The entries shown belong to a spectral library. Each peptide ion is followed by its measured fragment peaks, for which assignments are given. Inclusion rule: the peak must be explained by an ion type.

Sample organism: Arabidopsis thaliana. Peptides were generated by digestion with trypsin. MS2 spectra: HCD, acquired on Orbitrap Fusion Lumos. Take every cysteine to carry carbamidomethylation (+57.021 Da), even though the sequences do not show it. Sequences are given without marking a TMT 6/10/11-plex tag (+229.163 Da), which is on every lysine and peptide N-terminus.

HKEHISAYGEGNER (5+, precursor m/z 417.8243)
110.072 11 Imm-H
136.076 52 Imm-Y
158.093 4 y1-NH3
169.061 2 int GE-H2O
172.072 3 int GN
175.119 18 y1
187.072 4 int GE
230.171 10 intact tag
286.152 7 y2-H2O
287.136 2 y2-NH3
304.162 15 y2
330.869 24 b4(3+)
362.748 7 b2(2+)
367.230 3 b1
368.564 5 b5(3+)
397.574 33 b6(3+)
401.179 8 y3-NH3
421.253 14 b7(3+)
427.270 40 b3(2+)
458.201 8 y4-NH3
475.227 29 y4
486.794 4 b4-H2O(2+)
495.799 100 b4(2+)
552.341 9 b5(2+)
586.259 7 y5-H2O
586.852 13 b6-H2O(2+)
595.857 12 b6(2+)
604.270 3 y5
622.371 5 b7-H2O(2+)
622.872 5 b7-H2O(2+)+i
631.376 12 b7(2+)
643.280 3 y6-H2O
Conf.: 0.99

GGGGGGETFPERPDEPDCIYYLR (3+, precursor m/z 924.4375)
120.081 12 Imm-F
136.075 20 Imm-Y
175.119 32 y1
213.087 5 int PD
230.170 28 intact tag
271.177 7 y2-NH3
288.203 6 y2
614.332 6 y4
666.330 16 b12(2+)
673.349 6 a7
701.342 28 b7
772.371 100 b14(2+)
774.392 6 a8
798.875 11 y12(2+)
802.390 30 b8
836.892 36 b15(2+)
887.445 42 y6
918.436 7 prec-H2O(3+)
921.466 7 a9
942.932 50 b17(2+)
949.456 28 b9
985.454 7 y15(2+)
1022.948 28 b18(2+)
1035.981 9 y16(2+)
1036.485 14 y16(2+)+i
1079.492 13 b19(2+)
1099.524 37 y8
1161.020 19 b20(2+)
1175.551 9 b11
1210.559 7 y9-H2O
1228.566 52 y9
1242.554 7 b21(2+)
1243.056 14 y22(2+)
1299.093 7 b22(2+)
1299.588 16 b22(2+)+i
1440.645 26 y11
Conf.: 0.99

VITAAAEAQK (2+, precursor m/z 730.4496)
230.170 100 intact tag
301.244 42 a1
329.239 85 b1
376.277 35 y1
414.329 9 a2
442.324 48 b2
487.309 4 y2-NH3
504.336 27 y2
515.377 4 a3
525.360 2 b3-H2O
543.372 31 b3
575.373 37 y3
586.413 4 a4
596.399 6 b4-H2O
614.409 34 b4
657.453 3 a5
685.446 34 b5
704.415 20 y4
721.444 12 prec-H2O(2+)
756.484 26 b6
775.454 33 y5
846.489 31 y6
857.531 3 a7
885.526 29 b7
917.528 26 y7
956.565 21 b8
1018.575 51 y8
1056.630 3 a9
1084.619 12 b9
1131.659 54 y9
Conf.: 0.99